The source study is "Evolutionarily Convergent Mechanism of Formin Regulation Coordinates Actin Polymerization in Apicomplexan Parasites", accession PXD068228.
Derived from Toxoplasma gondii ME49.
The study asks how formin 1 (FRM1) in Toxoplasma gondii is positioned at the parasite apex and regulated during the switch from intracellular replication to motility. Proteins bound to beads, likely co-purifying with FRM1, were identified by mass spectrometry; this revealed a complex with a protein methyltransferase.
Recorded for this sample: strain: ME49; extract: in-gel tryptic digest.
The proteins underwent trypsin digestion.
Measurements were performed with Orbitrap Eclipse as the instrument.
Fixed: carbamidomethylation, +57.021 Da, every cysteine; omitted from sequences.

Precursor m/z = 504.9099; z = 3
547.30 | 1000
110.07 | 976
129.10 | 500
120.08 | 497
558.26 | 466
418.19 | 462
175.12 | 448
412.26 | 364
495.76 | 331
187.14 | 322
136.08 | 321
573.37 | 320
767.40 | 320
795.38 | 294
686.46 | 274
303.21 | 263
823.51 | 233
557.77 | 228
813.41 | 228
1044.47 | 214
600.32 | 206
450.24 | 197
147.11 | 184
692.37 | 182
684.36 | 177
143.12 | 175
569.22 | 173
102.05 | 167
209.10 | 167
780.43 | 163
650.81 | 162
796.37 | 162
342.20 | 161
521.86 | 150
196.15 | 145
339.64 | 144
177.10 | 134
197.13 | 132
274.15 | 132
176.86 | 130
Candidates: {"LFHAACEHPGFAR": "almost certain"}
Share of listed intensity explained: 49%
Bond coverage: 8 of 12
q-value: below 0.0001
Protein match: Uncharacterized protein (TGME49_269290, S8GIN8)
Position in protein: 3980-3992
Taxon: Toxoplasma gondii
Neutral mass: 1511.708 Da
Peak labels:
547.30 | 1000 y5+
110.07 | 976 imm. H
129.10 | 500 unknown
120.08 | 497 imm. F
558.26 | 466 y10++
418.19 | 462 y11+++
175.12 | 448 y1+
412.26 | 364 unknown
495.76 | 331 unknown
187.14 | 322 unknown
136.08 | 321 unknown
573.37 | 320 unknown
767.40 | 320 unknown
795.38 | 294 y7-H2O+
686.46 | 274 unknown
303.21 | 263 unknown
823.51 | 233 unknown
557.77 | 228 unknown
813.41 | 228 y7+
1044.47 | 214 y9+
600.32 | 206 unknown
450.24 | 197 y4+
147.11 | 184 unknown
692.37 | 182 unknown
684.36 | 177 y6+
143.12 | 175 unknown
569.22 | 173 unknown
102.05 | 167 imm. E
209.10 | 167 HA internal
780.43 | 163 unknown
650.81 | 162 unknown
796.37 | 162 y7-NH3+
342.20 | 161 unknown
521.86 | 150 unknown
196.15 | 145 unknown
339.64 | 144 unknown
177.10 | 134 unknown
197.13 | 132 unknown
274.15 | 132 y5++
176.86 | 130 unknown